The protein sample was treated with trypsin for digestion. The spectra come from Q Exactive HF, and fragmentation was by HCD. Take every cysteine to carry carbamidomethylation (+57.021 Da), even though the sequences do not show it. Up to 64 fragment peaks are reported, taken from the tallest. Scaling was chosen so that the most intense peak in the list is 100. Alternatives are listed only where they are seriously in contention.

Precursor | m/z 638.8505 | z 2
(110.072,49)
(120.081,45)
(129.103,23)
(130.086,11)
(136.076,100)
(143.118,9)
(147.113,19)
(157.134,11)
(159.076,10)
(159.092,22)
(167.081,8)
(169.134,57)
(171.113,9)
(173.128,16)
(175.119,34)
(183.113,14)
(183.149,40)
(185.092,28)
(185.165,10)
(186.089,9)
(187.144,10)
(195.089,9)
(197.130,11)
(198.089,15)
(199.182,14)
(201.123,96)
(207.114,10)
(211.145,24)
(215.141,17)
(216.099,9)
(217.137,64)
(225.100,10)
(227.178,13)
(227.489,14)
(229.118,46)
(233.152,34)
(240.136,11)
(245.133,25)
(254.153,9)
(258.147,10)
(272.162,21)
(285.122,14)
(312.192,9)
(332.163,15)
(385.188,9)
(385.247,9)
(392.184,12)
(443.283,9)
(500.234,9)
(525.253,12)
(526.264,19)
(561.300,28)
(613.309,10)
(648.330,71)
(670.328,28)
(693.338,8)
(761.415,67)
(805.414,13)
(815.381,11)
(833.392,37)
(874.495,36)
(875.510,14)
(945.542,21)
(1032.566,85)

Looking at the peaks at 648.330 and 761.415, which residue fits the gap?
A difference of 113.085 is observed; it matches leucine or isoleucine (L/I), residue mass 113.084.

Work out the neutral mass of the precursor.
Neutral mass: 1275.686 Da; formula: (m/z − 1.00728) × 2.

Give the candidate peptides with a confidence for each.
LMSALLSGLTDR
Confidence: 0.99

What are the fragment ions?
175.119 = y1 | 561.300 = y5 | 648.330 = y6 | 761.415 = y7 | 874.495 = y8 | 945.542 = y9 | 1032.566 = y10 | 245.133 = b2 | 332.163 = b3 | 385.188 = b4-H2O | 217.137 = a2 | 240.136 = internal LSG-H2O | 258.147 = internal LSG | 272.162 = internal SAL | 385.247 = internal SALL

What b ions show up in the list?
b2 and b3.

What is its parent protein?
Proteasome adapter and scaffold protein ECM29 (ECPAS, A0A3Q1MHX1), residues 1416 to 1427.

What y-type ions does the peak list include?
y1, y5, y6, y7, y8, y9 and y10.